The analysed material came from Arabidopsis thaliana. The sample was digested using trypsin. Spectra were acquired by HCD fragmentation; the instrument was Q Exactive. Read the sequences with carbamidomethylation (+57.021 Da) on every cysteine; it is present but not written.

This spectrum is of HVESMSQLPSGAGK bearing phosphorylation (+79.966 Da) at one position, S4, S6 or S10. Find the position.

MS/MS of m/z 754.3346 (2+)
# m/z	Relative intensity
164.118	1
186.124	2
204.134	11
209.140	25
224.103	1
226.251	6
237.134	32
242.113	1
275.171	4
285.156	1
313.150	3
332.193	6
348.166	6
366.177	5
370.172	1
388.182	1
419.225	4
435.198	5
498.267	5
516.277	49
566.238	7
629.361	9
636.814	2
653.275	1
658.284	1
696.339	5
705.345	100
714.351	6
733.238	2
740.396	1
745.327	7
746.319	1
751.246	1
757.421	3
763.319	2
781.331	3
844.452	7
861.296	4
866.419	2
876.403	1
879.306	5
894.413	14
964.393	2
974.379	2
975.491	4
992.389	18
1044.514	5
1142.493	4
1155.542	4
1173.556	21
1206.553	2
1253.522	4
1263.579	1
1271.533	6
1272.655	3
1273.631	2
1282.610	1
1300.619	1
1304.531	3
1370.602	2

HVES(ph)MSQLPSGAGK, modified at S4. On the basis of y9 at 844.452 and y10 at 975.491, the site that fits is S4, not S6. On the basis of y6 at 516.277, y7 at 629.361 and b8 at 992.389, the site that fits is S4, not S10.

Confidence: 99%
Interpreted peaks:
705.345 precursor-H3PO4^2
516.277 y6
237.134 b2
209.140 a2
1173.556 y12-H3PO4
992.389 b8
894.413 b8-H3PO4
204.134 y2
629.361 y7
844.452 y9
745.327 precursor-H2O^2
566.238 b5-H3PO4
348.166 b3-H2O
332.193 y4
1271.533 y12
366.177 b3
879.306 b7
498.267 y6-H2O
435.198 b4-H3PO4
1044.514 y11-H3PO4
1253.522 y12-H2O
419.225 y5
275.171 y3
861.296 b7-H2O
1142.493 y11
975.491 y10
781.331 b7-H3PO4
1304.531 b12
313.150 PSGA internal
757.421 y8
964.393 a8
1370.602 y13
1206.553 b12-H3PO4
186.124 y2-H2O
733.238 b6-H2O
974.379 b8-H2O
636.814 y13-H3PO4^2
224.103 PSG-H2O internal
242.113 PSG internal
1263.579 b13-H3PO4
751.246 b6
653.275 b6-H3PO4
740.396 y8-NH3
370.172 PSGAG internal